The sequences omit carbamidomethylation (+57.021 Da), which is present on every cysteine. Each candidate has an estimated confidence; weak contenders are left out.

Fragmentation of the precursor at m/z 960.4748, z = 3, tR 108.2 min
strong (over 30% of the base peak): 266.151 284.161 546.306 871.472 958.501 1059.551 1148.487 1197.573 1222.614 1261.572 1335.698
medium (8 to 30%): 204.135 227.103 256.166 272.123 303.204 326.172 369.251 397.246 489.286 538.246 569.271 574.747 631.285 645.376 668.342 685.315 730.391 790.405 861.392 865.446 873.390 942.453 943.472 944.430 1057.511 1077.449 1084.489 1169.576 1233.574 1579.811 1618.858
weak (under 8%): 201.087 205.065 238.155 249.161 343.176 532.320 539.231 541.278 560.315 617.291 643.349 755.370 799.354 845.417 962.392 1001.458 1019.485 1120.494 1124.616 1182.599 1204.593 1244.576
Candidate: GM[Oxidation]PVHFNYDAIPSVIYTSPEVGWVGK 0.99
Modified residues: oxidation on M2 | Molecular formula: C134H195N31O38S | Theoretical neutral mass: 2878.4000 Da | Mass error: +0.9 ppm | Backbone bonds with an ion: 17 of 25 | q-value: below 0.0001 | Order not fixed by the main ion series: G1-M2, P3-H5, Y8-D9, P12-V14, P19-E20, G25-K26
Matched peaks: {"204.14": "y2", "205.07": "b2", "227.10": "internal PE", "266.15": "internal PSV-H2O", "284.16": "internal PSV", "303.20": "y3", "326.17": "internal PEV", "343.18": "internal VGW", "397.25": "internal IPSV", "489.29": "y4", "538.25": "b5", "539.23": "b9 2+", "546.31": "y5", "569.27": "internal PEVGW", "574.75": "b10 2+", "631.29": "b11 2+", "645.38": "y6", "668.34": "internal PEVGWV", "685.32": "b6", "799.35": "b7", "871.47": "y8", "958.50": "y9", "1059.55": "y10", "1077.45": "b9", "1084.49": "b10-CH4SO", "1120.49": "a10", "1148.49": "b10", "1197.57": "b11-CH4SO", "1204.59": "y11-H2O", "1222.61": "y11", "1233.57": "a11", "1261.57": "b11", "1335.70": "y12", "1618.86": "y15"}

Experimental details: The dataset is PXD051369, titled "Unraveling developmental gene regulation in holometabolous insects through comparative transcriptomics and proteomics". The sample material stems from Bombyx mori. Sample conditions: material: whole animal; time: pupa, day 3 post-pupation; stage: pupa. The sample was digested using trypsin. Instrument and fragmentation method: Orbitrap Exploris 480, HCD.